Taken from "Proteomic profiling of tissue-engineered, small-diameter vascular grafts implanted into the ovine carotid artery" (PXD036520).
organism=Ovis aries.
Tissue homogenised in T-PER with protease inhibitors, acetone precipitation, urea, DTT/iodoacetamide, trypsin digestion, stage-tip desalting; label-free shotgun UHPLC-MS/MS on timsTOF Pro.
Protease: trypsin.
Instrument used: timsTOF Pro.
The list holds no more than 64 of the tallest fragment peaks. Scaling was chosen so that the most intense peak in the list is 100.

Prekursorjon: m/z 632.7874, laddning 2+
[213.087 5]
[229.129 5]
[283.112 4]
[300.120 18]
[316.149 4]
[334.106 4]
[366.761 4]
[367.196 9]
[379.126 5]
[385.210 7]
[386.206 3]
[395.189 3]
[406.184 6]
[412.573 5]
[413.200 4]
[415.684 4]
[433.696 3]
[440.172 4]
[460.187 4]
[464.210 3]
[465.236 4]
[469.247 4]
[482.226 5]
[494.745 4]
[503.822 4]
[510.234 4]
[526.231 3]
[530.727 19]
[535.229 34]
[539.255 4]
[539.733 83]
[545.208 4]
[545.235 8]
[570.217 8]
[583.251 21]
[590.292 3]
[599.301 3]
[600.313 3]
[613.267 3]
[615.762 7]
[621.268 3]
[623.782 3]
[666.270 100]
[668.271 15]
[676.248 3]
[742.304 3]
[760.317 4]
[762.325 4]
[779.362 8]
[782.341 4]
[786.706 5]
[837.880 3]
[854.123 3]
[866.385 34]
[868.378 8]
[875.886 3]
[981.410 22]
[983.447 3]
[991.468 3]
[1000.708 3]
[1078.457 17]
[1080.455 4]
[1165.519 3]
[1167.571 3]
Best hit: VSPDSIMEC(+57.02)AR, 99%
Modifications: carbamidomethylation on C9
Chemical formula: C50H85N15O19S2
Precursor error: +1.2 ppm
Observed mass: 1263.560 Da
Peak identities: internal PD (213.087); y2-NH3 (229.129); internal SPD (300.120); internal DSI (316.149); y3 (406.184); internal PDSI (413.200); y7++ (433.696); y9-H2O++ (530.727); y4 (535.229); y9++ (539.733); y10++ (583.251); b6 (599.301); parent-H2O++ (623.782); y5 (666.270); y6-NH3 (762.325); y6 (779.362); y7 (866.385); y8 (981.410); y9 (1078.457)